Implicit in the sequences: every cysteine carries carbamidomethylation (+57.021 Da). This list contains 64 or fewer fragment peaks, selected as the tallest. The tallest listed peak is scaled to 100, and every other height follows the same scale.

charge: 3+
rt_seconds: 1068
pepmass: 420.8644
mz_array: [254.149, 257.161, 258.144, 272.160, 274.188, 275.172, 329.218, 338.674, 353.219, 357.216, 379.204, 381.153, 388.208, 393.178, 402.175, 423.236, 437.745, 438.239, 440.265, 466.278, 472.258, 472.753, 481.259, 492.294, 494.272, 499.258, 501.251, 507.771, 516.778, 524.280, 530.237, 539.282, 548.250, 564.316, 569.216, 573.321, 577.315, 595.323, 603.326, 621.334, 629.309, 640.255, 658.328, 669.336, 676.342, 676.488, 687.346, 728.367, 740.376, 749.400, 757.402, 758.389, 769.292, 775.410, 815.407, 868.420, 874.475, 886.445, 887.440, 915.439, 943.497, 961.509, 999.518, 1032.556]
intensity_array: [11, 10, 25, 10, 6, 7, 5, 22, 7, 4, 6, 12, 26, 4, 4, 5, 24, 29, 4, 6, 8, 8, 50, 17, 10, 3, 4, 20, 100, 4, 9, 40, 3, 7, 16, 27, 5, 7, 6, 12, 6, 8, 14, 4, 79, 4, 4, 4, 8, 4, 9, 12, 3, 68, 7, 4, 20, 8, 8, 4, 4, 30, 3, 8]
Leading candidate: HDAGMGAEAFVR
Chance of being right: 90%
Runners-up: nothing close
Modified residues: none; Monoisotopic mass: 1259.5717 Da; Error: -0.3 ppm; Source protein: Serine/threonine protein kinase (MXAN_0871, Q1DDZ1); Position in protein: 53-64; Taxon: Myxococcus xanthus; Neutral mass: 1259.571 Da
Assignments:
y2-NH3	257.161
y2	274.188
b4	381.153
y4	492.294
b6	569.216
y5-H2O	603.326
y5	621.334
b7	640.255
y7	749.400
b8	769.292

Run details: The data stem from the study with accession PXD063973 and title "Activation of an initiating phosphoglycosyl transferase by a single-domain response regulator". The sample comes from Myxococcus xanthus DK 1622. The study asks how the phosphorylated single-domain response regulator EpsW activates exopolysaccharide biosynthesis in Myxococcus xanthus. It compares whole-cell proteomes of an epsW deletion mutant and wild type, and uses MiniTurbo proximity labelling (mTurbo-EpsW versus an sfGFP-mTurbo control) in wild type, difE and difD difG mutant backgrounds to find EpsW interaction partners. Recorded for this sample: strain: DK1622 background; material: cells. The proteins had been digested by trypsin. MS instrument: Orbitrap Exploris 480 | fragmentation: HCD.